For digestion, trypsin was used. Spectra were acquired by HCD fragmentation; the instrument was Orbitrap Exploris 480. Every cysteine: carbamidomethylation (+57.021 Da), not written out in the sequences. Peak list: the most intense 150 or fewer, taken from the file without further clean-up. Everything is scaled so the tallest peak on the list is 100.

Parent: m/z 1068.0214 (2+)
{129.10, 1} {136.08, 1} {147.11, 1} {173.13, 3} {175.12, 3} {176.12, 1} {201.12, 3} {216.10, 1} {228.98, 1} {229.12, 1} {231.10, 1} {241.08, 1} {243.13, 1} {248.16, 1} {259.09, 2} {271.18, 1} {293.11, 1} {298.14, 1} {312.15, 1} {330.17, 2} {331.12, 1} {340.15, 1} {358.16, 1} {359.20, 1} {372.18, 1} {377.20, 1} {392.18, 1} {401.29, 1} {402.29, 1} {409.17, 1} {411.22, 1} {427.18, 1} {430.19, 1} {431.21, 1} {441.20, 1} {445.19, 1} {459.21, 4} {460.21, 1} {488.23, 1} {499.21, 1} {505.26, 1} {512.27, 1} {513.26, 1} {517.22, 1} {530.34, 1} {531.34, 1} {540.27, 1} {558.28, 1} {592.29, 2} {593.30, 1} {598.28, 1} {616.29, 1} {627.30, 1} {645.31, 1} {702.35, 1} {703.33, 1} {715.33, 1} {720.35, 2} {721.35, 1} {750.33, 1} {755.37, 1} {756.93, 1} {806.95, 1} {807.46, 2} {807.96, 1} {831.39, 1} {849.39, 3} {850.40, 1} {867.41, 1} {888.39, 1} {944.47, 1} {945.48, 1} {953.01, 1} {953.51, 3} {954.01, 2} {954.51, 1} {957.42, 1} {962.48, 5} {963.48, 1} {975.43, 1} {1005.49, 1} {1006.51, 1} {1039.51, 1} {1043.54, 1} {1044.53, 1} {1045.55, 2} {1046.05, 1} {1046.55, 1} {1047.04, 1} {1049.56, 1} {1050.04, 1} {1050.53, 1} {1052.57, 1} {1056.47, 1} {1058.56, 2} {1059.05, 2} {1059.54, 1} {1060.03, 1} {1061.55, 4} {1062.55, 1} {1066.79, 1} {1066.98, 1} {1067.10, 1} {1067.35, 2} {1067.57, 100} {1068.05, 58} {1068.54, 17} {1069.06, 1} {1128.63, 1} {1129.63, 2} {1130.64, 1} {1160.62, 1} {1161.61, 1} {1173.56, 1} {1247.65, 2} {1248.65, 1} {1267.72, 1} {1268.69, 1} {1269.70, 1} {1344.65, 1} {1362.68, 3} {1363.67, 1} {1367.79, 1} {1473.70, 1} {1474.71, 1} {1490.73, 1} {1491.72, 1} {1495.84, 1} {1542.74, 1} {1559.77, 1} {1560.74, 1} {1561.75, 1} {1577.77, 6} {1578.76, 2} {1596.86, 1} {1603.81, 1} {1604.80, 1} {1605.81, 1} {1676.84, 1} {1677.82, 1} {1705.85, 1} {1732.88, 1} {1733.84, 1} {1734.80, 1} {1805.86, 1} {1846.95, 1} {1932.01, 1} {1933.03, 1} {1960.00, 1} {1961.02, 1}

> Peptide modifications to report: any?
Modifications to report: none.

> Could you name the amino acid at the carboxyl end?
It is lysine (K).

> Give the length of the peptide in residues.
Number of residues: 19.

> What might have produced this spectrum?
SLEEVSQDSVVLEQSQETK
ID confidence: confident
Not ruled out: none close

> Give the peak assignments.
mz,ion
1577.77,y(14)
962.48,y(8)
1061.55,y(9)
459.21,b(4)
201.12,b(2)
849.39,y(7)
173.13,a(2)
1362.68,y(12)
1578.76,y(14)+i
259.09,internal EE
1247.65,y(11)
330.17,b(3)
720.35,y(6)
592.29,y(5)
558.28,b(5)
1160.62,y(10)
1676.84,y(15)
1490.73,y(13)
1062.55,y(9)+i
963.48,y(8)+i
229.12,internal EV
1363.67,y(12)+i
358.16,internal EEV
1248.65,y(11)+i
248.16,y(2)
1473.70,y(13)-NH3
1560.74,y(14)-NH3
703.33,y(6)-NH3
441.20,b(4)-H2O
850.40,y(7)+i
540.27,b(5)-H2O
312.15,b(3)-H2O
505.26,y(4)
831.39,y(7)-H2O
431.21,a(4)
241.08,internal EE-H2O
216.10,internal SQ
243.13,internal LE
340.15,internal EEV-H2O
645.31,b(6)
372.18,internal LEE
460.21,b(4)+i
331.12,internal SQD
957.42,b(9)-H2O
1805.86,y(16)
377.20,y(3)
627.30,b(6)-H2O
1474.71,y(13)-NH3+i
888.39,b(8)
129.10,y(1)-H2O
147.11,y(1)
702.35,y(6)-H2O
593.30,y(5)+i
975.43,b(9)
231.10,internal ET
445.19,internal EEVS
430.19,internal VSQD
1043.54,y(9)-H2O
1173.56,b(11)
944.47,y(8)-H2O
488.23,y(4)-NH3
1561.75,y(14)-NH3+i

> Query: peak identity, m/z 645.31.
That's b(6) at m/z 645.31, in other words the first 6 residues (SLEEVS), charge 1+.